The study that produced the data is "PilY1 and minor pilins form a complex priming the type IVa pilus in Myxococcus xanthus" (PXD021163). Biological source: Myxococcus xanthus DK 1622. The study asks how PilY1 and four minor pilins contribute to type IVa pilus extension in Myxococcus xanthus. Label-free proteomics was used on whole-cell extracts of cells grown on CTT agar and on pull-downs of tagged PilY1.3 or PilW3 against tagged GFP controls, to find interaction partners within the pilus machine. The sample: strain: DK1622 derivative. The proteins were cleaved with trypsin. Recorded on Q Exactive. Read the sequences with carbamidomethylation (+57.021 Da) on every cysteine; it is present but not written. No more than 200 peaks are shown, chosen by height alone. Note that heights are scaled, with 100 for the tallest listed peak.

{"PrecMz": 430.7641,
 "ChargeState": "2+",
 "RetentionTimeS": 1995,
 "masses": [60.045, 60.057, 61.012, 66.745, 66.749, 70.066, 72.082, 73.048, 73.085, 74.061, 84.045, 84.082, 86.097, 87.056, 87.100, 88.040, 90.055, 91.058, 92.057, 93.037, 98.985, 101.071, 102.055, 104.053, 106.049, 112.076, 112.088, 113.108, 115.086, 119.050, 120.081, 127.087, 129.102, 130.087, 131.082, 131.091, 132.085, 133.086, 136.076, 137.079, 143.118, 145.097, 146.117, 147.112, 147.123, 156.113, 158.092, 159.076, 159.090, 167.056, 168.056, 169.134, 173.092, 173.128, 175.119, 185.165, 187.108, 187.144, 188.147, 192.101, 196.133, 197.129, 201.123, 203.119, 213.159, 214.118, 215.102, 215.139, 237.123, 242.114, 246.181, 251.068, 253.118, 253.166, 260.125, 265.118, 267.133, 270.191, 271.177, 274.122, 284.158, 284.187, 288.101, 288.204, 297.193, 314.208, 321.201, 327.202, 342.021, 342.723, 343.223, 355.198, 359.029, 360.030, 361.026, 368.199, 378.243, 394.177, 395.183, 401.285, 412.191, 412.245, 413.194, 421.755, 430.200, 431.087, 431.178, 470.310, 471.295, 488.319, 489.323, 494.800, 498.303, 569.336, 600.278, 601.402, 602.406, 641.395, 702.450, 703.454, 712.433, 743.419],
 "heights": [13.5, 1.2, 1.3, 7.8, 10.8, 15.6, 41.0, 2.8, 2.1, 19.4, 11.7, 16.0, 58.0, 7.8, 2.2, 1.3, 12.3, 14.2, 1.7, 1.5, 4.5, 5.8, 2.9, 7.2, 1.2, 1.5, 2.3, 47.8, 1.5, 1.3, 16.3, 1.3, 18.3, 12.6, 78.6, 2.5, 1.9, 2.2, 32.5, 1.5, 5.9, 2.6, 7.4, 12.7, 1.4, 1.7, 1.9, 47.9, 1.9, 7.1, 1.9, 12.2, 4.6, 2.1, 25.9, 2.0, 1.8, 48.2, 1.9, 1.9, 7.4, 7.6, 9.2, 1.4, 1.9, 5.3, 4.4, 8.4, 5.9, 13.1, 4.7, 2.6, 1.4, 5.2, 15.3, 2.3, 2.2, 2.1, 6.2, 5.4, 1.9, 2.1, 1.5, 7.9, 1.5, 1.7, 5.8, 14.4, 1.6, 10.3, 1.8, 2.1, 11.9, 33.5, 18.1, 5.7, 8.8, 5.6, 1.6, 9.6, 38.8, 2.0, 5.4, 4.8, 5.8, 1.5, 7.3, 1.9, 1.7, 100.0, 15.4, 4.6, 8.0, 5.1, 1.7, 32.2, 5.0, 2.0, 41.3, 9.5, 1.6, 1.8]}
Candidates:
#1 SATISLLR (99%)
Modified residues: none
Formula: C37H69N11O12
Calculated mass: 859.5127 Da
Precursor error: +1.1 ppm
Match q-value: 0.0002
Source protein: LarA-like N-terminal domain-containing protein (MXAN_1529, Q1DC42)
Protein positions: 519-526
Residues the ladder does not order: S1-A2
Peak assignments:
175.12  y1
288.20  y2
401.29  y3
488.32  y4
601.40  y5
702.45  y6
159.08  b2
260.13  b3
158.09  y1-NH3
270.19  y2-H2O
271.18  y2-NH3
470.31  y4-H2O
471.30  y4-NH3
342.72  y6-H2O^2
378.24  y7-H2O^2
242.11  b3-H2O
355.20  b4-H2O
60.05  a1
131.08  a2
421.76  prec-H2O^2
145.10  internal AT-CO
173.09  internal AT
173.13  internal IS-CO
187.14  internal TI-CO
197.13  internal TI-H2O
201.12  internal IS
215.14  internal TI
314.21  internal ISL
74.06  immonium T
86.10  immonium L/I
112.09  immonium R-NH3
87.10  immonium L/I isotope
132.09  a2 isotope
188.15  internal TI-CO isotope
343.22  y6-H2O^2 isotope
489.32  y4 isotope
602.41  y5 isotope
703.45  y6 isotope